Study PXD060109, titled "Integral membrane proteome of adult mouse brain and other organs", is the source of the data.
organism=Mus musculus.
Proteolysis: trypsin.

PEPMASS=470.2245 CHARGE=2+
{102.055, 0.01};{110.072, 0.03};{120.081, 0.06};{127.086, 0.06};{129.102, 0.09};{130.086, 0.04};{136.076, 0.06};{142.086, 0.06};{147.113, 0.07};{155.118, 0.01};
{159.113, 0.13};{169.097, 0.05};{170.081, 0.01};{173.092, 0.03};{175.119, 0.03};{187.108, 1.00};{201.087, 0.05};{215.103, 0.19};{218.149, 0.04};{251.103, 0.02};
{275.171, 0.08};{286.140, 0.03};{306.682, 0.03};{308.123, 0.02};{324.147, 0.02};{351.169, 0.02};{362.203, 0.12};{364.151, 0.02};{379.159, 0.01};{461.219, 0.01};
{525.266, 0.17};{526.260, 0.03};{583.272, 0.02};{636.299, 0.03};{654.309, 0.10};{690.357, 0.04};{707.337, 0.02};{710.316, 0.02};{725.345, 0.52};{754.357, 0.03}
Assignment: DVAEYSGAK
Estimated confidence: 99%
Elemental formula: C40H62N10O16
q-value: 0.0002
Protein match: Solute carrier family 26 member 6 (Slc26a6, Q8CIW6)
Position in protein: 528-536
Taxon: Mus musculus
Peaks accounted for:
{102.055, 0.01} "imm. E";{110.072, 0.03} "?";{120.081, 0.06} "?";{127.086, 0.06} "?";{129.102, 0.09} "y1-H2O";{130.086, 0.04} "y1-NH3";{136.076, 0.06} "imm. Y";{142.086, 0.06} "?";{147.113, 0.07} "y1";{155.118, 0.01} "?";
{159.113, 0.13} "?";{169.097, 0.05} "?";{170.081, 0.01} "?";{173.092, 0.03} "y4-NH3++";{175.119, 0.03} "?";{187.108, 1.00} "a2";{201.087, 0.05} "internal AE";{215.103, 0.19} "b2";{218.149, 0.04} "y2";{251.103, 0.02} "internal YS";
{275.171, 0.08} "y3";{286.140, 0.03} "b3";{306.682, 0.03} "?";{308.123, 0.02} "internal YSG";{324.147, 0.02} "?";{351.169, 0.02} "?";{362.203, 0.12} "y4";{364.151, 0.02} "internal AEY";{379.159, 0.01} "internal YSGA";{461.219, 0.01} "p-H2O++";
{525.266, 0.17} "y5";{526.260, 0.03} "?";{583.272, 0.02} "?";{636.299, 0.03} "y6-H2O";{654.309, 0.10} "y6";{690.357, 0.04} "?";{707.337, 0.02} "y7-H2O";{710.316, 0.02} "?";{725.345, 0.52} "y7";{754.357, 0.03} "?"